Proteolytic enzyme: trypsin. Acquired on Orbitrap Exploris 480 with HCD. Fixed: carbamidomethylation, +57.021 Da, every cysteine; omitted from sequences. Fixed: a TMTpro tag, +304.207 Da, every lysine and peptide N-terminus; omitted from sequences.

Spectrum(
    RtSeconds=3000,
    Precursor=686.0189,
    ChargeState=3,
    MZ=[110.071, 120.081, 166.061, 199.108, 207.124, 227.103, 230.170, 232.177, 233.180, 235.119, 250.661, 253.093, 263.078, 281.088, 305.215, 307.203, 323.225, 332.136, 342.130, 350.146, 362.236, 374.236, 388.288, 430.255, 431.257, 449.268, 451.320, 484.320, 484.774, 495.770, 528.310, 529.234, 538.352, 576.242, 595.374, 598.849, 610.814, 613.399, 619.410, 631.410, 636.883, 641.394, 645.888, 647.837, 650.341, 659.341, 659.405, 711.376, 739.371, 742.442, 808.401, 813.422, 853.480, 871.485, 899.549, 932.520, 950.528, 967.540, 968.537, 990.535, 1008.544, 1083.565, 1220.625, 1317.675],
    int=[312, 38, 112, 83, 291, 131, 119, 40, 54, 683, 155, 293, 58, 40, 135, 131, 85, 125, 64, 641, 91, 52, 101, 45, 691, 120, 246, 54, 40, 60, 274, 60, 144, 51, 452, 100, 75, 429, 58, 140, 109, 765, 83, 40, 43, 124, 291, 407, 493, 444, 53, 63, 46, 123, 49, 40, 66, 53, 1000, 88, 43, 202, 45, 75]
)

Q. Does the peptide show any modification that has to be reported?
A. Yes, it is modified: phosphorylation on S2.

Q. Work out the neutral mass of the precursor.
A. 2055.035 Da, which is the difference m/z − 1.00728 multiplied by 3.

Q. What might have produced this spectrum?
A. GS[Phospho]PIPHDPEFGSK
Posterior probability: 99%
Competing matches: none

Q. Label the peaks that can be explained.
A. 451.32 is y(1) | 538.35 is y(2) | 595.37 is y(3) | 742.44 is y(4) | 871.49 is y(5) | 968.54 is y(6) | 484.77 is y(6)²⁺ | 1083.57 is y(7) | 1220.63 is y(8) | 610.81 is y(8)²⁺ | 1317.68 is y(9) | 659.34 is y(9)²⁺ | 362.24 is b(1) | 529.23 is b(2) | 739.37 is b(4) | 853.48 is y(5)-H2O | 950.53 is y(6)-H2O | 650.34 is y(9)-H2O²⁺ | 431.26 is b(2)-H3PO4 | 528.31 is b(3)-H3PO4 | 641.39 is b(4)-H3PO4 | 990.54 is b(7)-H3PO4 | 495.77 is b(7)-H3PO4²⁺ | 711.38 is a(4) | 199.11 is internal PE-CO | 207.12 is internal PH-CO | 227.10 is internal PE | 235.12 is internal PH | 253.09 is internal HD | 342.13 is internal DPE | 350.15 is internal PHD | 576.24 is internal PHDPE | 110.07 is Imm-H | 120.08 is Imm-F | 305.22 is cleaved tag

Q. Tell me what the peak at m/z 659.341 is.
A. Ion: y(9)²⁺. m/z: 659.341. Corresponds to the last 9 residues (PHDPEFGSK), charge 2+.

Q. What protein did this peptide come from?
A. Forkhead box protein K1 (FOXK1, P85037), residues 444 to 456.

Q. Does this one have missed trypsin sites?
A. Zero missed sites.